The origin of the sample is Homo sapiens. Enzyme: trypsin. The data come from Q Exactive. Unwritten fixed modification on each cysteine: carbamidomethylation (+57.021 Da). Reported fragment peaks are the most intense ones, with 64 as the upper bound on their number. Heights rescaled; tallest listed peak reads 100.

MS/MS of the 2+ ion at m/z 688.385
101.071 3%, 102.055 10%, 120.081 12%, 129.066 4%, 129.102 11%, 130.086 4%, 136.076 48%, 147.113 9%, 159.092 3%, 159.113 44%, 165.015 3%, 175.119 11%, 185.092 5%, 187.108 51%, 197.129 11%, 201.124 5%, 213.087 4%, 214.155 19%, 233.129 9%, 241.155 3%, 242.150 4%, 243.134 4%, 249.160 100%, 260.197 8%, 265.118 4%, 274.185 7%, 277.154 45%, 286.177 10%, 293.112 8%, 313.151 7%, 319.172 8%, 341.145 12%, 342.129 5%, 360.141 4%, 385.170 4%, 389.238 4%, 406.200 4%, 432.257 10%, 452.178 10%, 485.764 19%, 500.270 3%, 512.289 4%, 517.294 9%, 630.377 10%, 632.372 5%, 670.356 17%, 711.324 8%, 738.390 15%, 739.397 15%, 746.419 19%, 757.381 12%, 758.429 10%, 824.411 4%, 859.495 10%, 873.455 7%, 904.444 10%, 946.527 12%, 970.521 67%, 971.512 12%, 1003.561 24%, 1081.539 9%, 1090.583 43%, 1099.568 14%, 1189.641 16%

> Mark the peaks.
175.119 = y1 +R; 319.172 = y3 +GS; 432.257 = y4 +L; 632.372 = y6 +TV; 746.419 = y7 +N; 859.495 = y8 +I; 946.527 = y9 +S; 1003.561 = y10 +G; 1090.583 = y11 +S; 1189.641 = y12 +V; 187.108 = b2 +SV; 286.177 = b3 +V; 159.113 = a2

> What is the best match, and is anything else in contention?
SVVSGSINTVLGSR
Posterior probability: 90%
Could also be: nothing close
Likely interfering peptide: LYEPDQLQELK, 2+, precursor 688.36. Ions: 147.113 = y1; 260.197 = y2; 277.154 = b2; 389.238 = y3; 406.200 = b3; 517.294 = y4; 970.521 = y8; 1099.568 = y9